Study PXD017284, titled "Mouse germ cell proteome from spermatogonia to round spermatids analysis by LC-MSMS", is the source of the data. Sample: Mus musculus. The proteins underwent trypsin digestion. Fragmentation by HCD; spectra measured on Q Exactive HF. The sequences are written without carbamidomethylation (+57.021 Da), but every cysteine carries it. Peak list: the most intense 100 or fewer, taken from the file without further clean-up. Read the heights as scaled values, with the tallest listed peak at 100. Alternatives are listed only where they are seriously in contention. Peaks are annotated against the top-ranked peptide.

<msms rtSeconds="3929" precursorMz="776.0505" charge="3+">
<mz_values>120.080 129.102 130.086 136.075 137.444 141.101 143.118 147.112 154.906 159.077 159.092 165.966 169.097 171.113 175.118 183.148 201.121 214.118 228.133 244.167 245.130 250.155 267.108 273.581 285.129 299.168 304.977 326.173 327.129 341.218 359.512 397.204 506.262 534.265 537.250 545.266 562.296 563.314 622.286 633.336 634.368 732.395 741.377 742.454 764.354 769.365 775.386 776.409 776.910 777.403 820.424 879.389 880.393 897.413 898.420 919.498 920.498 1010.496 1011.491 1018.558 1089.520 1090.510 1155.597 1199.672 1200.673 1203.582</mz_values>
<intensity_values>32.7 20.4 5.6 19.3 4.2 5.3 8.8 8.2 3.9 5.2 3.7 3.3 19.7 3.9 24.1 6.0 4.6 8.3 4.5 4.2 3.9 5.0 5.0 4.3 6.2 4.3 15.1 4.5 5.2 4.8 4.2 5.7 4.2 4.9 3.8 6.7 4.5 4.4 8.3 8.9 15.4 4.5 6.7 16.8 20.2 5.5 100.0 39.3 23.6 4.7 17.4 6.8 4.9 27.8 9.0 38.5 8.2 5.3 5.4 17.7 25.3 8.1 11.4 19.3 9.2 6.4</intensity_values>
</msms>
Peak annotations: 175.12 is y1 | 764.35 is y6 | 879.39 is y7 | 1089.52 is y9 | 545.27 is y9(2+) | 1203.58 is y10 | 622.29 is b5 | 769.37 is b6 | 897.41 is b8 | 1010.50 is b9 | 562.30 is b10(2+) | 341.22 is int ILN | 120.08 is imm(F) | 880.39 is y7 isotope | 898.42 is b8 isotope | 1011.49 is b9 isotope
Peptide matches:
* HQDLQFAGILNPLDSPHHMR, probability 90%
Mods: none; Cleavages seen: 9 of 19; Source protein: 28S rRNA (uridine-N(3))-methyltransferase (Spout1, Q3UHX9); Protein positions: 164-183; Protein's organism: Mus musculus